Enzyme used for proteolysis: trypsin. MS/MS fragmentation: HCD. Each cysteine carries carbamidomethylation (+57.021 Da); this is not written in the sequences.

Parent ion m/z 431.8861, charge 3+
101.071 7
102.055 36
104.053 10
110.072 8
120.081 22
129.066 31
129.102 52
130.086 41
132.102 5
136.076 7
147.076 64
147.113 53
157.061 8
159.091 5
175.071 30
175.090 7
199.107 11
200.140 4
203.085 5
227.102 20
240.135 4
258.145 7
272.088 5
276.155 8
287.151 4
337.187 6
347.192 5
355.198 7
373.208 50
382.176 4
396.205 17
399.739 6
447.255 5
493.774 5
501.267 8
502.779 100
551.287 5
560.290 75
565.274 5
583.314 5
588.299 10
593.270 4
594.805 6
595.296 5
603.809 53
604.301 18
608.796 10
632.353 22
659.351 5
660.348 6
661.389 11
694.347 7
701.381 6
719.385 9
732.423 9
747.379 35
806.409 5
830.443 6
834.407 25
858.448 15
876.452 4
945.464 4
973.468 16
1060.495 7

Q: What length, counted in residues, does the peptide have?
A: Peptide length = 12 residues.

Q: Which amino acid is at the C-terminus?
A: Lysine, written K.

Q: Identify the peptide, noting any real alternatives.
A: SSDFRISGAPEK [99%]

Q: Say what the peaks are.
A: 147.113 = y1, 276.155 = y2, 373.208 = y3, 501.267 = y5, 588.299 = y6, 701.381 = y7, 502.779 = y9 2+, 560.290 = y10 2+, 603.809 = y11 2+, 175.071 = b2, 593.270 = b5, 129.102 = y1-H2O, 130.086 = y1-NH3, 258.145 = y2-H2O, 355.198 = y3-H2O, 493.774 = y9-H2O 2+, 551.287 = y10-H2O 2+, 594.805 = y11-H2O 2+, 595.296 = y11-NH3 2+, 157.061 = b2-H2O, 272.088 = b3-H2O, 147.076 = a2, 565.274 = a5, 101.071 = internal GA-CO, 129.066 = internal GA, 199.107 = internal PE-CO, 227.102 = internal PE, 102.055 = immonium E, 120.081 = immonium F

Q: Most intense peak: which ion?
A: m/z 502.779 represents y9 2+, namely the last 9 residues (FRISGAPEK), charge 2+.

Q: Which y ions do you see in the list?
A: y1, y2, y3, y5, y6, y7, y9, y10 and y11.